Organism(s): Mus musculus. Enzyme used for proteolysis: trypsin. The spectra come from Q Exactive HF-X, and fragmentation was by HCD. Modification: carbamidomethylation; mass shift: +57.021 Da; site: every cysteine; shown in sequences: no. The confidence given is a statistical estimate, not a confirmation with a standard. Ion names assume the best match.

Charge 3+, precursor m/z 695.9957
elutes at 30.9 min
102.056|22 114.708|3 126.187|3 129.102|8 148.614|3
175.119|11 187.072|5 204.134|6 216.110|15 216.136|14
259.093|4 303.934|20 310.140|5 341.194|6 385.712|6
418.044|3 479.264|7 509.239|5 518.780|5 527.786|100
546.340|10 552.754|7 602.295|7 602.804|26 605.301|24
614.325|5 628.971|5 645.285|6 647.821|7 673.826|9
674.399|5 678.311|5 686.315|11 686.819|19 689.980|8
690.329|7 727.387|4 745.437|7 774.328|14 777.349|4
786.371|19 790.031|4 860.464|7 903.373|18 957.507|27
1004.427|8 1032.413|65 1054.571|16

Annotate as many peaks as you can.
175.119 y1 | 546.340 y5 | 674.399 y6 | 745.437 y7 | 860.464 y8 | 957.507 y9 | 479.264 y9(2+) | 1054.571 y10 | 527.786 y10(2+) | 645.285 b5 | 774.328 b6 | 903.373 b7 | 1032.413 b8 | 518.780 y10-18(2+) | 647.821 y12-18(2+) | 777.349 y14-17(2+) | 1004.427 a8 | 689.980 p-18(3+) | 690.329 p-17(3+) | 187.072 internal-DA | 259.093 internal-EE | 310.140 internal-PPD | 509.239 internal-PPDAQ | 102.056 imm E

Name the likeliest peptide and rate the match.
RTEEEEEEPPDAQTAAKR, 99%

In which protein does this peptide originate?
Regulator of G-protein signaling 10 (Rgs10, Q9CQE5), residues 157 to 174.

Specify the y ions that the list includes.
y1, y5, y6, y7, y8, y9 and y10.

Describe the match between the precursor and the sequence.
The theoretical value, m/z 695.9943, yields a relative error of +2.0 ppm.

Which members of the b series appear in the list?
b5, b6, b7 and b8.